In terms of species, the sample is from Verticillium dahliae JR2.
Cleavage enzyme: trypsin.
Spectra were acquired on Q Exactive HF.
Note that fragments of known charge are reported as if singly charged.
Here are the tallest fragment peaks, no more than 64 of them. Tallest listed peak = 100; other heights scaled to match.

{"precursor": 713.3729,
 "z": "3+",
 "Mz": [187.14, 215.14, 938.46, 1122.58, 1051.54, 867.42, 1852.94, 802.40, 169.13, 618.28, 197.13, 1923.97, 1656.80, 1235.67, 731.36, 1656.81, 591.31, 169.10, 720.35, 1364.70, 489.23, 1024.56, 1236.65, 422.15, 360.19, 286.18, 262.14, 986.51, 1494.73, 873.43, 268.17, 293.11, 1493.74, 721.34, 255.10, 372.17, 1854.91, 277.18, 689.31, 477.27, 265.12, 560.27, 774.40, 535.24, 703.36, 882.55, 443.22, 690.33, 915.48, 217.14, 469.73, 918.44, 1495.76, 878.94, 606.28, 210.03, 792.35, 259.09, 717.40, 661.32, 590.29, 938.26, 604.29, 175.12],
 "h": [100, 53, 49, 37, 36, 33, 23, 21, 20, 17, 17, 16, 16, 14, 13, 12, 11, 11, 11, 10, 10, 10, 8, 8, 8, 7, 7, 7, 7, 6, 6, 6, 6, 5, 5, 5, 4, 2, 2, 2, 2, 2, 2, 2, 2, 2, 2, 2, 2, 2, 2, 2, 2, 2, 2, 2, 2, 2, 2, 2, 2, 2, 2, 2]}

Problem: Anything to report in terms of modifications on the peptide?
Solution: No reportable modification.

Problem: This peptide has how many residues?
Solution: It contains 19 residues.

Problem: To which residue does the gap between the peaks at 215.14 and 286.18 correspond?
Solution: The residue matching the gap of 71.04 is alanine (A), residue mass 71.04.

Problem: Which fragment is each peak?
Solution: 187.14 [a(2)], 215.14 [b(2)], 938.46 [y(8)], 1122.58 [y(10)], 1051.54 [y(9)], 867.42 [y(7)], 1852.94 [y(16)], 618.28 [PVYEE internal], 197.13 [b(2)-H2O], 1923.97 [y(17)], 1235.67 [y(11)], 731.36 [PVYEEL internal], 1656.81 [y(14)], 591.31 [y(5)], 169.10 [AP internal], 720.35 [y(6)], 1364.70 [y(12)], 489.23 [PVYE internal], 422.15 [YEE internal], 360.19 [PVY internal], 286.18 [b(3)], 262.14 [y(2)], 1494.73 [y(13)+i], 268.17 [b(3)-H2O], 293.11 [YE internal], 1493.74 [y(13)], 372.17 [EEL internal], 477.27 [y(4)], 265.12 [YE-CO internal], 774.40 [b(7)], 535.24 [YEEL internal], 469.73 [y(8)(2+)], 259.09 [EE internal]

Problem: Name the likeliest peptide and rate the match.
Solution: TLAPVYEELALAFENSKDK (almost certain)

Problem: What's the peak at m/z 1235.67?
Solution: The peak at m/z 1235.67 is assigned to y(11), which represents the last 11 residues (LALAFENSKDK), charge 1+.

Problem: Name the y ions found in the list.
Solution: y2, y4, y5, y6, y7, y8, y9, y10, y11, y12, y13, y14, y16 and y17.

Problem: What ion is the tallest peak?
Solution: m/z 187.14 is assigned as a(2), that is, the first 2 residues (TL), charge 1+, minus CO.